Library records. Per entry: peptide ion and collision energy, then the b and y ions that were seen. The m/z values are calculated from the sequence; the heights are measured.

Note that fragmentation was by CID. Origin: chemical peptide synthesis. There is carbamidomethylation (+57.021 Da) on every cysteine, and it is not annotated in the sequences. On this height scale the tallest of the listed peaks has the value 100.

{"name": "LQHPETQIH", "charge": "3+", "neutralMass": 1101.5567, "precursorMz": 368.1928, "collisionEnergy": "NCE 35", "peakList": [[156.077, 19, "y1"], [190.108, 1, "b3(2+)"], [199.113, 2, "y3(2+)"], [238.634, 1, "b4(2+)"], [242.150, 3, "b2"], [249.637, 2, "y4(2+)"], [269.161, 2, "y2"], [303.156, 7, "b5(2+)"], [353.680, 17, "b6(2+)"], [362.685, 100, "y6(2+)"], [379.209, 27, "b3"], [397.219, 2, "y3"], [417.709, 4, "b7(2+)"], [431.214, 22, "y7(2+)"], [474.251, 6, "b8(2+)"], [476.262, 1, "b4"], [495.244, 21, "y8(2+)"], [498.267, 13, "y4"], [605.304, 1, "b5"], [627.310, 1, "y5"], [706.352, 1, "b6"], [724.362, 6, "y6"], [834.410, 3, "b7"]]}

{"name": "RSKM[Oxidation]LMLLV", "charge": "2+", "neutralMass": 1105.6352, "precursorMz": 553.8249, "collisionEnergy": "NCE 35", "peakList": [[231.170, 8, "y2"], [244.140, 2, "b2"], [260.139, 1, "b4(2+)"], [316.681, 3, "b5(2+)"], [344.254, 3, "y3"], [372.235, 4, "b3"], [382.201, 2, "b6(2+)"], [432.258, 1, "y7(2+)"], [438.743, 43, "b7(2+)"], [475.295, 2, "y4"], [495.285, 100, "b8(2+)"], [519.271, 6, "b4"], [588.379, 1, "y5"], [632.355, 10, "b5"], [735.414, 1, "y6"], [763.395, 9, "b6"], [863.509, 1, "y7"], [876.479, 17, "b7"], [950.541, 1, "y8"], [989.563, 6, "b8"]]}

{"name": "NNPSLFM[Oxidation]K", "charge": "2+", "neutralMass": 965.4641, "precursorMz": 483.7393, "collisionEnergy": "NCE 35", "peakList": [[147.113, 1, "y1"], [229.093, 30, "b2"], [294.148, 2, "y2"], [321.170, 1, "y5(2+)"], [326.146, 1, "b3"], [369.696, 15, "y6(2+)"], [413.178, 1, "b4"], [426.718, 7, "y7(2+)"], [441.217, 7, "y3"], [526.262, 1, "b5"], [554.301, 2, "y4"], [641.333, 3, "y5"], [673.330, 1, "b6"], [738.385, 100, "y6"], [820.366, 1, "b7"], [852.428, 1, "y7"]]}

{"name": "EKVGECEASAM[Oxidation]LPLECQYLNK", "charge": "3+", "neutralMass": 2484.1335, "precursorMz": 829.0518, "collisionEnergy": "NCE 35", "peakList": [[258.145, 1, "b2"], [261.156, 6, "y2"], [269.155, 1, "y4(2+)"], [272.142, 1, "b5(2+)"], [333.184, 1, "y5(2+)"], [352.158, 1, "b6(2+)"], [357.213, 1, "b3"], [374.240, 8, "y3"], [413.200, 2, "y6(2+)"], [414.235, 2, "b4"], [416.679, 1, "b7(2+)"], [452.197, 4, "b8(2+)"], [477.721, 3, "y7(2+)"], [531.232, 4, "b10(2+)"], [534.263, 1, "y8(2+)"], [537.303, 10, "y4"], [543.277, 3, "b5"], [582.790, 96, "y9(2+)"], [604.750, 9, "b11(2+)"], [639.332, 19, "y10(2+)"], [661.292, 24, "b12(2+)"], [665.362, 8, "y5"], [703.308, 6, "b6"], [709.818, 2, "b13(2+)"], [712.849, 9, "y11(2+)"], [748.368, 11, "y12(2+)"], [766.360, 5, "b14(2+)"], [791.884, 16, "y13(2+)"], [832.351, 1, "b7"], [903.388, 6, "b8"], [910.897, 5, "b16(2+)"], [954.435, 24, "y7"], [971.939, 2, "y16(2+)"], [974.926, 10, "b17(2+)"], [990.420, 4, "b9"], [1036.460, 2, "y17(2+)"], [1056.458, 10, "b18(2+)"], [1061.457, 5, "b10"], [1064.971, 3, "y18(2+)"], [1067.519, 12, "y8"], [1113.000, 9, "b19(2+)"], [1114.505, 12, "y19(2+)"], [1164.572, 100, "y9"], [1170.021, 11, "b20(2+)"], [1208.492, 10, "b11"], [1277.656, 12, "y10"], [1321.576, 33, "b12"], [1424.691, 1, "y11"], [1495.728, 1, "y12"], [1531.713, 1, "b14"]]}

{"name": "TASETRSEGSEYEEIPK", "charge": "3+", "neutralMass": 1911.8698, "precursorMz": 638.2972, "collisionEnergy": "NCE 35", "peakList": [[244.166, 5, "y2"], [260.124, 1, "b3"], [308.171, 1, "y5(2+)"], [323.661, 1, "b6(2+)"], [357.250, 2, "y3"], [367.177, 1, "b7(2+)"], [389.703, 2, "y6(2+)"], [431.699, 1, "b8(2+)"], [454.224, 2, "y7(2+)"], [460.209, 1, "b9(2+)"], [486.292, 2, "y4"], [490.214, 1, "b5"], [497.740, 1, "y8(2+)"], [503.725, 1, "b10(2+)"], [526.251, 1, "y9(2+)"], [568.247, 8, "b11(2+)"], [590.772, 2, "y10(2+)"], [615.335, 5, "y5"], [646.315, 1, "b6"], [649.778, 1, "b12(2+)"], [712.339, 2, "y12(2+)"], [714.300, 3, "b13(2+)"], [778.398, 13, "y6"], [778.821, 13, "b14(2+)"], [827.384, 9, "y14(2+)"], [835.363, 8, "b15(2+)"], [862.390, 12, "b8"], [870.900, 100, "y15(2+)"], [883.889, 1, "b16(2+)"], [906.418, 3, "y16(2+)"], [907.441, 3, "y7"], [919.412, 1, "b9"], [994.473, 1, "y8"], [1006.444, 1, "b10"], [1051.494, 2, "y9"], [1135.486, 1, "b11"], [1180.537, 1, "y10"], [1267.569, 1, "y11"], [1298.550, 1, "b12"]]}

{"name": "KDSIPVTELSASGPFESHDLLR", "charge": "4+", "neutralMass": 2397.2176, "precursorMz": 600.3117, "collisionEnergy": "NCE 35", "peakList": [[175.119, 2, "y1"], [201.147, 1, "y3(2+)"], [244.129, 2, "b2"], [247.473, 1, "y6(3+)"], [271.153, 2, "b5(2+)"], [288.203, 5, "y2"], [290.487, 1, "y7(3+)"], [320.687, 1, "b6(2+)"], [327.190, 1, "y5(2+)"], [331.161, 1, "b3"], [339.510, 1, "y8(3+)"], [370.706, 2, "y6(2+)"], [371.211, 4, "b7(2+)"], [371.861, 3, "y9(3+)"], [401.287, 3, "y3"], [419.879, 1, "y11(3+)"], [435.732, 6, "b8(2+)"], [443.558, 3, "y12(3+)"], [444.245, 18, "b4"], [472.569, 5, "y13(3+)"], [492.274, 15, "b9(2+)"], [510.263, 20, "y14(3+)"], [516.314, 5, "y4"], [535.790, 15, "b10(2+)"], [541.298, 10, "b5"], [553.278, 13, "y15(3+)"], [557.288, 31, "y9(2+)"], [571.309, 20, "b11(2+)"], [585.799, 50, "y10(2+)"], [586.960, 34, "y16(3+)"], [614.825, 13, "b12(2+)"], [628.311, 8, "b18(3+)"], [629.315, 100, "y11(2+)"], [640.366, 11, "b6"], [643.335, 6, "b13(2+)"], [652.334, 8, "y18(3+)"], [653.373, 7, "y5"], [664.833, 27, "y12(2+)"], [666.653, 7, "b19(3+)"], [691.862, 3, "b14(2+)"], [704.348, 6, "b20(3+)"], [708.349, 93, "y13(2+)"], [719.039, 4, "y20(3+)"], [740.405, 4, "y6"], [741.414, 7, "b7"], [757.381, 9, "y21(3+)"], [764.891, 9, "y14(2+)"], [765.396, 11, "b15(2+)"], [829.413, 7, "y15(2+)"], [829.917, 7, "b16(2+)"], [869.448, 1, "y7"], [870.457, 19, "b8"], [873.433, 2, "b17(2+)"], [879.936, 2, "y16(2+)"], [929.471, 1, "y17(2+)"], [983.541, 4, "b9"], [999.476, 1, "b19(2+)"], [1016.516, 1, "y8"], [1034.539, 1, "y19(2+)"], [1070.573, 1, "b10"], [1112.560, 1, "b21(2+)"], [1113.569, 1, "y9"], [1141.610, 1, "b11"], [1170.590, 1, "y10"], [1228.642, 1, "b12"], [1257.622, 1, "y11"], [1285.663, 1, "b13"], [1328.659, 1, "y12"], [1529.785, 1, "b15"]]}